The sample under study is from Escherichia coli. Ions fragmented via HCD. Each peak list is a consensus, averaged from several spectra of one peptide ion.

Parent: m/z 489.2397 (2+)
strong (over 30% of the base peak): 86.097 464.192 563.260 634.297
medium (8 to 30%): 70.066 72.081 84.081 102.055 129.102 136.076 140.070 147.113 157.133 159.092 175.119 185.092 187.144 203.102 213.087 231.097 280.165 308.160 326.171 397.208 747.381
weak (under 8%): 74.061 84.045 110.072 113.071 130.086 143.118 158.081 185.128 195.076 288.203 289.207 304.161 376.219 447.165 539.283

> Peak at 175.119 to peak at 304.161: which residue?
Subtraction gives 129.042, which matches the residue mass of glutamate (E) (129.043).

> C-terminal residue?
Arginine, i.e. R.

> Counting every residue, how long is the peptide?
It contains 8 residues.

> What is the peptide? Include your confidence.
ETLAVC[+57.0215]ER, 99%

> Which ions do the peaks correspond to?
72.08 → imm V
74.06 → imm T
84.05 → imm E-H2O
86.10 → imm L/I
102.06 → a1
157.13 → LA-CO internal
175.12 → y1
185.13 → LA internal
203.10 → a2
213.09 → b2-H2O
231.10 → b2
304.16 → y2
326.17 → b3-H2O
397.21 → b4-H2O
447.17 → y3-NH3
464.19 → y3
563.26 → y4
634.30 → y5
747.38 → y6

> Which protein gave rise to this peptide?
Lipopolysaccharide export system ATP-binding protein LptB (lptB, P0A9V1), residues 199 to 206.

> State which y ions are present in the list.
y1, y2, y3, y4, y5 and y6.

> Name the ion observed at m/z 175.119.
The peak at m/z 175.119 comes from y1, that is, the last residue (R), charge 1+.